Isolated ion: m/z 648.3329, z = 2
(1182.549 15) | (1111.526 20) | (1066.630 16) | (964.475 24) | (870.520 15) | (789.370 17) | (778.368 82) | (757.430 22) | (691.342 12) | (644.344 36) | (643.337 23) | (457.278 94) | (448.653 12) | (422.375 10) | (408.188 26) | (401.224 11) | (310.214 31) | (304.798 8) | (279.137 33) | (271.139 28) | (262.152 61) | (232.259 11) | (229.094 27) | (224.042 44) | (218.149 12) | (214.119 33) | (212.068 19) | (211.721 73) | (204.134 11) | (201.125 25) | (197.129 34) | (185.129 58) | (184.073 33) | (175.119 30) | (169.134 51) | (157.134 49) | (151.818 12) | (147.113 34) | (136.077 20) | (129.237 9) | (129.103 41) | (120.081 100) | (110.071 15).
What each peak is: immonium F 120.081, y7 778.368, y2 262.152, b2 185.129, a2 157.134, y1 175.119, y9 964.475, y10 1111.526, y6 691.342, b4-H2O 401.224
Leading candidate: IAFSVSSQVDSR
Match probability: 99%
Modifications: none | Elemental formula: C55H90N16O20 | Calculated mass: 1294.6517 Da | Mass error: -0.4 ppm | Taxon: Bacillus subtilis | Precursor neutral mass: 1294.651 Da | Order not shown by the fragments: I1-A2, S4-V5, S7-D10

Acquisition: The sample originates from Bacillus subtilis subsp. subtilis str. 168. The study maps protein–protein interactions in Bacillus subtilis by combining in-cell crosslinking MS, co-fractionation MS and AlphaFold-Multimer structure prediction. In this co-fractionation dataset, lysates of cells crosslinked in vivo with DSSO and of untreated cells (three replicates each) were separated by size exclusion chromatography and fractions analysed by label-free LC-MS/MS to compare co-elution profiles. Sample conditions: strain: 168. The proteins underwent trypsin digestion. MS/MS acquired on Q Exactive.